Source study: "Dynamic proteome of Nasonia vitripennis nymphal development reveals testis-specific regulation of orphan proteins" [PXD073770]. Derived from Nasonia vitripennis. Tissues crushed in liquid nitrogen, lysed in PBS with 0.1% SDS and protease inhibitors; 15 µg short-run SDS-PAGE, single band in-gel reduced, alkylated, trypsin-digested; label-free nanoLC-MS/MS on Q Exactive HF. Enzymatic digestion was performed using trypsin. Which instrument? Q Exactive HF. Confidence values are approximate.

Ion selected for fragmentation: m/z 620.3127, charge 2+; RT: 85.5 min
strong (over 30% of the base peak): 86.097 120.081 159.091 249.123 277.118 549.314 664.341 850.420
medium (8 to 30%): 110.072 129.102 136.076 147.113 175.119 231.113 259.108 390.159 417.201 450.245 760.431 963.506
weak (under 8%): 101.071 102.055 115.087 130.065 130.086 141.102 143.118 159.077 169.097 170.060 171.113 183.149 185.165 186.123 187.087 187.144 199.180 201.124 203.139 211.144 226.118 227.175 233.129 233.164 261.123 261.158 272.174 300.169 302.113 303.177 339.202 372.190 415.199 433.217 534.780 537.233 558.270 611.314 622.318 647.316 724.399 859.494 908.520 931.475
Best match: EFLWDVFQR [99%]
Modifications: none | Monoisotopic mass: 1238.6084 Da | Error: +2.0 ppm | Bond coverage: 7 of 8 | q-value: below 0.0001
Fragment assignments: 175.119 -> y1 | 303.177 -> y2 | 450.245 -> y3 | 549.314 -> y4 | 664.341 -> y5 | 850.420 -> y6 | 963.506 -> y7 | 277.118 -> b2 | 433.217 -> y3-NH3 | 647.316 -> y5-NH3 | 417.201 -> y6-NH3 2+ | 259.108 -> b2-H2O | 372.190 -> b3-H2O | 558.270 -> b4-H2O | 102.055 -> a1 | 249.123 -> a2 | 233.164 -> FL-CO internal | 261.158 -> FL internal | 272.174 -> LW-CO internal | 300.169 -> LW internal | 302.113 -> WD internal | 415.199 -> LWD internal | 86.097 -> imm(L/I) | 101.071 -> imm(Q) | 120.081 -> imm(F) | 159.091 -> imm(W)